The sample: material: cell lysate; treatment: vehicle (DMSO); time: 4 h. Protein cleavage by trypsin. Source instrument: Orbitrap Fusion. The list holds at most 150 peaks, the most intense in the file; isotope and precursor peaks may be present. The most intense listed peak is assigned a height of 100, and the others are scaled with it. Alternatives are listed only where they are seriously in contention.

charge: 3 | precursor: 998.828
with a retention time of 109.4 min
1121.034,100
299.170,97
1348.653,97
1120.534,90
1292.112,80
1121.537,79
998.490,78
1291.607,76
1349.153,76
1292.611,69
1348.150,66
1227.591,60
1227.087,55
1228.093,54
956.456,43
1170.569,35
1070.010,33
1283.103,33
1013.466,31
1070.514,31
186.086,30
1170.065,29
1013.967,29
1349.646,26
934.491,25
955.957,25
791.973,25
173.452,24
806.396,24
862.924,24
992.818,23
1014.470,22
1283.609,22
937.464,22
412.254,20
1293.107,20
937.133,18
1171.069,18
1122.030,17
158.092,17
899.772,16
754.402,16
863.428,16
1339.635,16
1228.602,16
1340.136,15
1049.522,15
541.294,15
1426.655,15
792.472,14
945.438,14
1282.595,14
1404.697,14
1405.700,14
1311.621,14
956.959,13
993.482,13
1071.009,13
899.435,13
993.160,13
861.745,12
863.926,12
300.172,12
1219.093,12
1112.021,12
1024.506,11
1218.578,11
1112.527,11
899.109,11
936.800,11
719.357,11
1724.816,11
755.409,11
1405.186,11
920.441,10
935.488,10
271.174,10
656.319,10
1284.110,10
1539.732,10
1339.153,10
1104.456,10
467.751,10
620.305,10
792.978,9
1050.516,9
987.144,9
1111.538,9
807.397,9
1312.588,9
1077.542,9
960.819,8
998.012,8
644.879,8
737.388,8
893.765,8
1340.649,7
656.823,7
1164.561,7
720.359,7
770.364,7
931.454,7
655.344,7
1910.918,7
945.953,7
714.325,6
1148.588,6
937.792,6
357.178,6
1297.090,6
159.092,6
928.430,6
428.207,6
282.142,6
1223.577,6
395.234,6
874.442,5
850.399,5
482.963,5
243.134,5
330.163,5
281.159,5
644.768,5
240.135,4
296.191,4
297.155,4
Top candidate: NALLENVTLDADGKIDFDDKSVTENTR via the M+1 peak 0.90
Intensity explained: 86%
Backbone bonds with an ion: 20 of 26
Fragment assignments: y5 (620.305); y6 (719.357); y7 (806.396); y8 (934.491); y8 2+ (467.751); y9 (1049.522); y10 (1164.561); y11 (1311.621); y11 2+ (656.319); y12 (1426.655); y13 (1539.732); y13 2+ (770.364); y15 (1724.816); y15 2+ (862.924); y16 2+ (920.441); y17 (1910.918); y17 2+ (955.957); y18 2+ (1013.466); y19 2+ (1070.010); y20 2+ (1120.534); y21 2+ (1170.065); y22 2+ (1227.087); y23 2+ (1291.607); y24 2+ (1348.150); y24 3+ (899.109); y25 2+ (1404.697); y25 3+ (936.800); b2 (186.086); b3 (299.170); b4 (412.254); b5 (541.294); b6 (655.344); b7 (754.402); y20-H2O 2+ (1111.538); y20-NH3 2+ (1112.021); y22-NH3 2+ (1218.578); y23-H2O 2+ (1282.595); y23-NH3 2+ (1283.103); y24-H2O 2+ (1339.153); y24-NH3 2+ (1339.635); b3-H2O (281.159); b3-NH3 (282.142); b4-NH3 (395.234); b7-NH3 (737.388); a2 (158.092); a3 (271.174); p-NH3 3+ (992.818); p 3+ (998.490); int(LE) (243.134); int(TLD) (330.163); int(LEN) (357.178); b3 isotope (300.172); y11 2+ isotope (656.823); y6 isotope (720.359); b7 isotope (755.409); y7 isotope (807.397); y15 2+ isotope (863.428); y15 2+ 2nd isotope (863.926); y8 isotope (935.488); y25 3+ isotope (937.133); y25 3+ 2nd isotope (937.464); y25 3+ 3rd isotope (937.792); y17 2+ isotope (956.456); y17 2+ 2nd isotope (956.959); p-NH3 3+ isotope (993.160); y18 2+ isotope (1013.967); y18 2+ 2nd isotope (1014.470); y19 2+ isotope (1070.514); y19 2+ 2nd isotope (1071.009); y20-NH3 2+ isotope (1112.527); y20 2+ isotope (1121.034); y20 2+ 2nd isotope (1121.537); y20 2+ 3rd isotope (1122.030); y21 2+ isotope (1170.569); y21 2+ 2nd isotope (1171.069); y22 2+ isotope (1227.591); y22 2+ 2nd isotope (1228.093); y22 2+ 3rd isotope (1228.602); y23-NH3 2+ isotope (1283.609); y23-NH3 2+ 2nd isotope (1284.110); y23 2+ isotope (1292.112); y23 2+ 2nd isotope (1292.611); y23 2+ 3rd isotope (1293.107); y24-NH3 2+ isotope (1340.136); y24-NH3 2+ 2nd isotope (1340.649); y24 2+ isotope (1348.653); y24 2+ 2nd isotope (1349.153); y24 2+ 3rd isotope (1349.646)